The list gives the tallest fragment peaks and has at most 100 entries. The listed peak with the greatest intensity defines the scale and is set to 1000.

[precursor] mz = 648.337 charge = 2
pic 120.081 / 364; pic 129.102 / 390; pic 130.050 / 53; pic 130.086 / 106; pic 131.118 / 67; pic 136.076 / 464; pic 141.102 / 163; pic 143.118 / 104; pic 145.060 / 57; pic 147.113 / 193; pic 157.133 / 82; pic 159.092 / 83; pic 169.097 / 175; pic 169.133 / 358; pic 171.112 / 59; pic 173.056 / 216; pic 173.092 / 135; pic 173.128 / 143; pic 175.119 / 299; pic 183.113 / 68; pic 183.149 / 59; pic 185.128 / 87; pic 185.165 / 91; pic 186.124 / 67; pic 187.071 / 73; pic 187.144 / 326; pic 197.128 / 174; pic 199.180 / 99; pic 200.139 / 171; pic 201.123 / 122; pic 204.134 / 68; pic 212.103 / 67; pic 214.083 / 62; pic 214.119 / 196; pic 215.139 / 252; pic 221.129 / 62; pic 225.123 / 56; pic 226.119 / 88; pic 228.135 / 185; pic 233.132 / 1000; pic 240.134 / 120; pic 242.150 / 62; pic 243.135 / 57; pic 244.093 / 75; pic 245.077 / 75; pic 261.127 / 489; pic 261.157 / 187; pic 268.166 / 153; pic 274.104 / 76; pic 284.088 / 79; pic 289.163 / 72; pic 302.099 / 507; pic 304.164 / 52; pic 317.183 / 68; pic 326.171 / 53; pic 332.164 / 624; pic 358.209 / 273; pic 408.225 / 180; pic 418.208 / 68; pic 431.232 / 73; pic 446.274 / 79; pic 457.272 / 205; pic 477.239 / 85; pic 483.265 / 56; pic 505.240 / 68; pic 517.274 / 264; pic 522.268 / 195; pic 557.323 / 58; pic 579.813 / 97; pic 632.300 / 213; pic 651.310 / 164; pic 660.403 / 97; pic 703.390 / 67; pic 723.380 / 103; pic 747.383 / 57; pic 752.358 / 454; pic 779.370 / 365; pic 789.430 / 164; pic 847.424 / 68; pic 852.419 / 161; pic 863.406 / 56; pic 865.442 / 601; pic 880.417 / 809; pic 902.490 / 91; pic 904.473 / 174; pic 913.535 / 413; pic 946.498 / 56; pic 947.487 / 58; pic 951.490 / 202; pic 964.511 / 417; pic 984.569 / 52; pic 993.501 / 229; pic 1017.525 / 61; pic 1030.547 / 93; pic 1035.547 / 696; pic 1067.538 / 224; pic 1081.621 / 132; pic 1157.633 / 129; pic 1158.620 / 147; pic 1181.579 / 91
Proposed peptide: M[+15.9949]IAVLTENFGGK (0.99)
Modifications: oxidation on M1; Backbone bonds with an ion: 10 of 11; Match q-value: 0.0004; Neutral mass: 1294.659 Da; Order not shown by the fragments: M1-I2
Peak assignments: 120.081 Imm-F, 129.102 y1-H2O, 130.086 y1-NH3, 147.113 y1, 186.124 y2-H2O, 197.128 b2-CH4SO, 204.134 y2, 233.132 a2, 261.127 b2, 261.157 y3, 268.166 b3-CH4SO, 332.164 b3, 408.225 y4, 431.232 b4, 505.240 y5-NH3, 522.268 y5, 651.310 y6, 752.358 y7, 847.424 y8-H2O, 865.442 y8, 946.498 y9-H2O, 947.487 y9-NH3, 964.511 y9, 1035.547 y10

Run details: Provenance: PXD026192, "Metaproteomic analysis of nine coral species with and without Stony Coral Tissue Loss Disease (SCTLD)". Conditions of this sample: organism: Meandrina meandrites; material: coral nubbin (tissue with skeleton). Protein digestion was performed with trypsin. Instrument for these spectra: Orbitrap Fusion Lumos.